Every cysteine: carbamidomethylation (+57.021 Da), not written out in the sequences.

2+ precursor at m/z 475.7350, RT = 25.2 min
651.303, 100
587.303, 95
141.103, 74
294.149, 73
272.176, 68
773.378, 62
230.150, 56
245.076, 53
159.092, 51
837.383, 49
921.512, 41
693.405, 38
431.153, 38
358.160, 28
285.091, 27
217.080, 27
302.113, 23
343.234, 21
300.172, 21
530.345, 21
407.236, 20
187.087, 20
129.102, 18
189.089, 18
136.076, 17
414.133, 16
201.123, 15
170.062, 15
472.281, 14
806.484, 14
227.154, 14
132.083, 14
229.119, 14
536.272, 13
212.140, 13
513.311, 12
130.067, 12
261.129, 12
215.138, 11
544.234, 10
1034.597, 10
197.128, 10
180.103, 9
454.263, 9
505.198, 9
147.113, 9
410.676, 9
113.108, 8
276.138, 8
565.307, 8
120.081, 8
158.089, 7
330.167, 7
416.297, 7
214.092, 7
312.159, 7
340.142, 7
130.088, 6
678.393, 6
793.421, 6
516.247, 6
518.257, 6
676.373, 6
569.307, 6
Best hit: LWDEIM[Oxidation]K
Confidence in the match: confident, 99%
Modified residues: oxidation on M6
Chemical formula: C43H67N9O13S
Intensity explained: 48%
Backbone bonds with an ion: 6 of 6
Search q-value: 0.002
Residues whose order the peaks leave open: none
Assigned peaks: y1-H2O 129.102, y1-NH3 130.088, y1 147.113, immonium W 159.092, y2-CH4SO 230.150, a2 272.176, y2-H2O 276.138, y2 294.149, b2 300.172, y3-CH4SO 343.234, int DEI 358.160, y3 407.236, y6-NH3^2 410.676, y4-CH4SO 472.281, int DEIM[Oxidation] 505.198, a4 516.247, y4-H2O 518.257, y4 536.272, b4 544.234, y5-CH4SO 587.303, y5 651.303, y6 837.383

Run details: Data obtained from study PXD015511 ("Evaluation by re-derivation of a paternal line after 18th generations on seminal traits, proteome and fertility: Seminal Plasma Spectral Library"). The sample under study is from Oryctolagus cuniculus. The sample: strain: paternal line R; material: seminal plasma; extract: 1D SDS-PAGE gel slices, in-gel trypsin digest. enzyme=trypsin. For these measurements the instrument was TripleTOF 5600.